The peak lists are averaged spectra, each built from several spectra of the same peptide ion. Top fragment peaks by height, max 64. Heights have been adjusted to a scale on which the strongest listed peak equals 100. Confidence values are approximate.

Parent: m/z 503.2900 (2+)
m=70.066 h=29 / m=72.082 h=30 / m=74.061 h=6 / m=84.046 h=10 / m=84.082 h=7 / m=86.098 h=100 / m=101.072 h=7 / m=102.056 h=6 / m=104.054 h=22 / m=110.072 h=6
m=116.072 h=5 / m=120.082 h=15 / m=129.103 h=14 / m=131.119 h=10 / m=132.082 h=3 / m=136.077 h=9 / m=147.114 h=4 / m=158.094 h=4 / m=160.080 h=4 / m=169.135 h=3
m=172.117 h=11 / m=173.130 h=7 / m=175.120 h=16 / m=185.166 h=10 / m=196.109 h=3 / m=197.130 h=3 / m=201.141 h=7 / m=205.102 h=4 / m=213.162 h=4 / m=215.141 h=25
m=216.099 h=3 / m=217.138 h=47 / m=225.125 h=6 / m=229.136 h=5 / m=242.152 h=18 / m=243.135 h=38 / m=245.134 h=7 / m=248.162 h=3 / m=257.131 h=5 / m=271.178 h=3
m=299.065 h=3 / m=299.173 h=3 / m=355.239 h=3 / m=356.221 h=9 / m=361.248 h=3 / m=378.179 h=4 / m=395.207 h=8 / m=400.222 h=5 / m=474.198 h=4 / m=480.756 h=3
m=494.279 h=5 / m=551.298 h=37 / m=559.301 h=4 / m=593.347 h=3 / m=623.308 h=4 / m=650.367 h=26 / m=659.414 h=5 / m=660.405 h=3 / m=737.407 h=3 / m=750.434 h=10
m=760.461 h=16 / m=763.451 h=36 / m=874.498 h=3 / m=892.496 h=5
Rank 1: LQ[Deamidated]LVGVGYR (99%)
Calculated monoisotopic mass: 1004.5655 Da; Matched intensity: 52%; Cleavages seen: 7 of 8; Protein match: Large ribosomal subunit protein uL6 (rplF, P0AG55); Residues: 87-95; Order not fixed by the main ion series: G7-Y8
Ion assignments:
| m/z | ion |
|---|---|
| 72.08 | imm(V) |
| 86.10 | imm(L/I) |
| 136.08 | imm(Y) |
| 158.09 | y1-NH3 |
| 175.12 | y1 |
| 185.17 | internal LV-CO |
| 213.16 | internal LV |
| 215.14 | a2 |
| 225.13 | b2-H2O |
| 243.14 | b2 |
| 356.22 | b3 |
| 378.18 | y3-NH3 |
| 395.21 | y3 |
| 494.28 | y4 |
| 551.30 | y5 |
| 650.37 | y6 |
| 763.45 | y7 |
| 892.50 | y8 |

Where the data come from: The biological material was derived from Escherichia coli. Fragmentation used: HCD.